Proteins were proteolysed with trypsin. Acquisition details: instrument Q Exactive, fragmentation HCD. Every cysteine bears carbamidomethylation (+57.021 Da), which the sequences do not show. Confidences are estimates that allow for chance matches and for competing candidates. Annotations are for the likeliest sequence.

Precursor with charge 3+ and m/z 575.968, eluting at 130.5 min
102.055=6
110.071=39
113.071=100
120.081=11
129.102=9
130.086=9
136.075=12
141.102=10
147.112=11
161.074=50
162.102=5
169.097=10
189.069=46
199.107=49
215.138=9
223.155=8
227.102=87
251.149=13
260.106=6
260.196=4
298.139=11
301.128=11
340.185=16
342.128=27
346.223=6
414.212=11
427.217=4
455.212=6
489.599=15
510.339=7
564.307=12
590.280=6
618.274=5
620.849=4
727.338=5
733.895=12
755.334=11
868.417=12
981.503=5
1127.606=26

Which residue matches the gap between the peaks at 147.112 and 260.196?
Here the gap is 113.084, a match for leucine or isoleucine (L/I) with its residue mass of 113.084.

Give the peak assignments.
147.112 y1
260.196 y2
510.339 y4
1127.606 y9
564.307 y9²⁺
620.849 y10²⁺
733.895 y12²⁺
489.599 y12³⁺
189.069 b2
260.106 b3
129.102 y1-H2O
130.086 y1-NH3
161.074 a2
298.139 internal-APE
340.185 internal-PEI
342.128 internal-PED
414.212 internal-LYH
455.212 internal-IPED
618.274 internal-PEDLY
755.334 internal-PEDLYH
102.055 imm E
110.071 imm H
136.075 imm Y

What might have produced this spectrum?
GMAPEIPEDLYHLIK
Match probability: 0.99